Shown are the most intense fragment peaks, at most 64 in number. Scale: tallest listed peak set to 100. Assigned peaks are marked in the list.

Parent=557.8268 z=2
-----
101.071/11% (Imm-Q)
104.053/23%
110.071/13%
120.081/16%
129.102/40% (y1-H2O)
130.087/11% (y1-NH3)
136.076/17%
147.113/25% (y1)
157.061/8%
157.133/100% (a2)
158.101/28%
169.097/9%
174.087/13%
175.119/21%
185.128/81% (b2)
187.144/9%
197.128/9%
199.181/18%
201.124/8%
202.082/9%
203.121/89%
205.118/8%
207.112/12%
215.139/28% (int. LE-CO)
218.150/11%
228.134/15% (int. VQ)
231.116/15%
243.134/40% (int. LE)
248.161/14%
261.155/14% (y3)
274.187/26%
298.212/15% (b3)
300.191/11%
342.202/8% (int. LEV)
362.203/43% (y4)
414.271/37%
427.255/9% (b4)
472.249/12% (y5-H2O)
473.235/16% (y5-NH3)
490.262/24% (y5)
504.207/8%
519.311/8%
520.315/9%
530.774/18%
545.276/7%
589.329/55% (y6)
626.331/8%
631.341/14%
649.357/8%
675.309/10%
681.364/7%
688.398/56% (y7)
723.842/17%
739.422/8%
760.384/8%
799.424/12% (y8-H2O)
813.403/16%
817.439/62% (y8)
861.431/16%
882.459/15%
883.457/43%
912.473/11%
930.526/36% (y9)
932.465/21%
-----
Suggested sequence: ALLEVVQTGGK
Conf.: 99%
Mods: none | Elemental formula: C49H87N13O16 | Error: -0.3 ppm | Share of listed intensity explained: 51% | Bond coverage: 8 of 10

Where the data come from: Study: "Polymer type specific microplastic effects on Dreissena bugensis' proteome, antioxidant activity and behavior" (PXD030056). The sample under study is from Dreissena rostriformis bugensis. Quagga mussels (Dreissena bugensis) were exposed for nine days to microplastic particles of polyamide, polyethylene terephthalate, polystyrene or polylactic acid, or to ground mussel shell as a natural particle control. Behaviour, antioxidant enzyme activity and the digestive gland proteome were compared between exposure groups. Conditions of this sample: material: digestive gland. The protein sample was treated with trypsin for digestion. Tandem mass spectra were obtained on Q Exactive HF-X.